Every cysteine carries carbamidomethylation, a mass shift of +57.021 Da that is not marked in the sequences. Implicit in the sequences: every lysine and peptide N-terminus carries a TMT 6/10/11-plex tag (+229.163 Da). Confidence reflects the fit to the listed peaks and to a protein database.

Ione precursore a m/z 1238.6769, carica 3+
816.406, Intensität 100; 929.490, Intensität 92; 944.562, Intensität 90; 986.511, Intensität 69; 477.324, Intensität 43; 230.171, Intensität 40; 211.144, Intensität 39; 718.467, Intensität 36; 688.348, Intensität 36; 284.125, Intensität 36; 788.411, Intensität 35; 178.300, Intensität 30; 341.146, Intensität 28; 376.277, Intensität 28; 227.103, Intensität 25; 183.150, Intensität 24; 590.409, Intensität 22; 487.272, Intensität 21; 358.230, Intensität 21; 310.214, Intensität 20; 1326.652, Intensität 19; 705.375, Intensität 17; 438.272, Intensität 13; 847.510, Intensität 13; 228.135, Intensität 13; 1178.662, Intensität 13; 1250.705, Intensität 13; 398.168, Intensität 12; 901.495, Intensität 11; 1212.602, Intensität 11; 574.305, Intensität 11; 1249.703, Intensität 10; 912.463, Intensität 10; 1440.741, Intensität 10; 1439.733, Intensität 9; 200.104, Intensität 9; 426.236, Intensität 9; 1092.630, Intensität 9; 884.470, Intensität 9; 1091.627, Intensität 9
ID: QESNQIGPEGGILSSTTVPLVQASFPEGALTK (almost certain, 99%)
PTMs: only the fixed ones; Molecular formula: C158[13C]8H271N39[15N]2O54; Share of listed intensity explained: 93%; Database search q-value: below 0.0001; Stretches of unproven order: P8-E9, L13-Q22, G28-A29
Marked peaks: 816.41 b5; 929.49 b6; 944.56 y7; 986.51 b7; 477.32 y2; 230.17 tag ion; 211.14 internal PL; 718.47 y5; 688.35 b4; 284.13 internal GPE; 788.41 a5; 341.15 internal GPEG; 376.28 y1; 227.10 internal PE; 183.15 internal PL-CO; 590.41 y3; 487.27 b2; 358.23 b1; 310.21 internal VPL; 1326.65 b11; 438.27 internal PLVQ; 847.51 y6; 228.14 internal VQ; 1178.66 y9; 1250.71 y10 13C; 901.50 a6; 1212.60 b9; 574.31 b3; 1249.70 y10; 912.46 b6-NH3; 1440.74 b12 13C; 1439.73 b12; 200.10 internal QA; 1092.63 y8 13C; 1091.63 y8

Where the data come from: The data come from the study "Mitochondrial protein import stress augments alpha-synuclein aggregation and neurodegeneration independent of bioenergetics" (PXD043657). Species: Mus musculus. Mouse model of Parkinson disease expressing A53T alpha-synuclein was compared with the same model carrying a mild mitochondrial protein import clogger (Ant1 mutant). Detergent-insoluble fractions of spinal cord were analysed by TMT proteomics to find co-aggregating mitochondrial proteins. Sample details: material: spinal cord, Triton X-100 insoluble fraction; extract: 0.5% Triton X-100 insoluble fraction. The protease used was trypsin. The spectra were recorded on Orbitrap Fusion Lumos.